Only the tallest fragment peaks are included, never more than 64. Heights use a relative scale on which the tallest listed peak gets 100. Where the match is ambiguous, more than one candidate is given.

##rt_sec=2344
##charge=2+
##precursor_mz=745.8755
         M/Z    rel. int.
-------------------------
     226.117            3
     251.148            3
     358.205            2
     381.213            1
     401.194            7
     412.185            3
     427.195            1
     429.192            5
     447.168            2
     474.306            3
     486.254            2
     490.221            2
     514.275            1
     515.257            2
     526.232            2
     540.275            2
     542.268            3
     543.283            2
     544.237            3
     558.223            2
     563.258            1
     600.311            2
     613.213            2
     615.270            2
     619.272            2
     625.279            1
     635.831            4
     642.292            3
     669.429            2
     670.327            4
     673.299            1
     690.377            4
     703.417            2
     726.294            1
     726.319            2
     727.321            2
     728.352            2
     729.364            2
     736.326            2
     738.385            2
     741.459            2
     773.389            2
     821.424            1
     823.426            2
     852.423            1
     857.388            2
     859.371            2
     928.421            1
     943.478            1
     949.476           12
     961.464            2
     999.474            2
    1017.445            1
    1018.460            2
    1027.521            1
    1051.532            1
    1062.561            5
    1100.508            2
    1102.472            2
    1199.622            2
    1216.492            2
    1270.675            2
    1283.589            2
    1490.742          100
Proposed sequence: GYAHLQMTDVISR
Probability correct: 0.99
Modified residues: none | Chemical formula: C64H103N19O20S | Monoisotopic mass: 1489.7347 Da | Error: +1.1 ppm | Share of listed intensity explained: 65% | Protein match: NADH dehydrogenase subunit 7 (CHLRE_09g405850v5, Q6V9A8) | Observed mass: 1489.736 Da | Specificity: one end was not made by the enzyme
Peaks accounted for: y3-NH3 358.205, b7++ 401.194, b4 429.192, y4 474.306, a5 514.275, b5 542.268, y10++ 600.311, y11++ 635.831, b6 670.327, y6 690.377, y7 821.424, y8 949.476, b9 1017.445, y9 1062.561, y10 1199.622, y11 1270.675, precursor 1490.742

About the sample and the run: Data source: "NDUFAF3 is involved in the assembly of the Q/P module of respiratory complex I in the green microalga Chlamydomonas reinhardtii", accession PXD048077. Sample from Chlamydomonas reinhardtii. Sample details: material: purified mitochondria; extract: immunoprecipitation eluate. The digestion used trypsin. Which instrument? Q Exactive.